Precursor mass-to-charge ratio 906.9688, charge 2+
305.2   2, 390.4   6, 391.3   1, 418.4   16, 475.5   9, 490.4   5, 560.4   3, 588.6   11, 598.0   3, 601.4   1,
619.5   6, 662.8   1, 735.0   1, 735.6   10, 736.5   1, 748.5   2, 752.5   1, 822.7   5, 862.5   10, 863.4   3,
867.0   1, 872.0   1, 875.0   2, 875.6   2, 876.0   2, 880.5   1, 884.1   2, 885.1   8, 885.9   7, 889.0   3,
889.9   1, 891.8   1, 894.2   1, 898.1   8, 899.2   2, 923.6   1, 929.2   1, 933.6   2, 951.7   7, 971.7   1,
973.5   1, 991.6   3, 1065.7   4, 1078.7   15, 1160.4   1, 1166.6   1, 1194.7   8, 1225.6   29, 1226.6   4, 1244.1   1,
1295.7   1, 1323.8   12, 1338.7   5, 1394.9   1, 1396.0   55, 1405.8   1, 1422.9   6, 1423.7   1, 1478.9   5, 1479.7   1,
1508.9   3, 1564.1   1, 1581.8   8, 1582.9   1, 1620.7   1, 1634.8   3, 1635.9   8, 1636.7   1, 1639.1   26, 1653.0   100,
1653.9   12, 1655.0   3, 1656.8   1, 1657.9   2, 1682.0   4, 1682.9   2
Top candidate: [+304.2071]-IGIFSENEEVTDR (confidence 0.99)
Chemical formula: C72[13C]7H126N18[15N]2O28; Calculated monoisotopic mass: 1811.9226 Da; Error: +0.2 ppm; Share of listed intensity explained: 56%; Bond coverage: 11 of 12; Species: Mus musculus; Order not shown by the fragments: T11-D12
Annotated peaks:
- 490.4: y4
- 619.5: y5 +E
- 862.5: y7 +NE
- 991.6: y8 +E
- 1078.7: y9 +S
- 1225.6: y10 +F
- 1338.7: y11 +I
- 1396.0: y12 +G
- 418.4: b1 +[+304.2071]-I
- 475.5: b2 +G
- 588.6: b3 +I
- 735.6: b4 +F
- 822.7: b5 +S
- 951.7: b6 +E
- 1065.7: b7 +N
- 1194.7: b8 +E
- 1323.8: b9 +E
- 1422.9: b10 +V
- 1639.1: b12 +TD
- 933.6: b6-H2O
- 390.4: a1
- 560.4: a3
- 898.1: prec-H2O++
- 736.5: b4 iso1
- 863.4: y7 iso1
- 1226.6: y10 iso1
- 1423.7: b10 iso1

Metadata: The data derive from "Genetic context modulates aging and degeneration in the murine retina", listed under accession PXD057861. Taxon: Mus musculus. Conditions of this sample: material: retina; mixed conditions: nine mouse strains at 4, 12 and 18 months, both sexes, plus pooled carrier channel. Digestion: trypsin. Spectra were recorded on Orbitrap Eclipse using CID fragmentation. Low-resolution MS/MS; allow 0.5 m/z on fragment masses.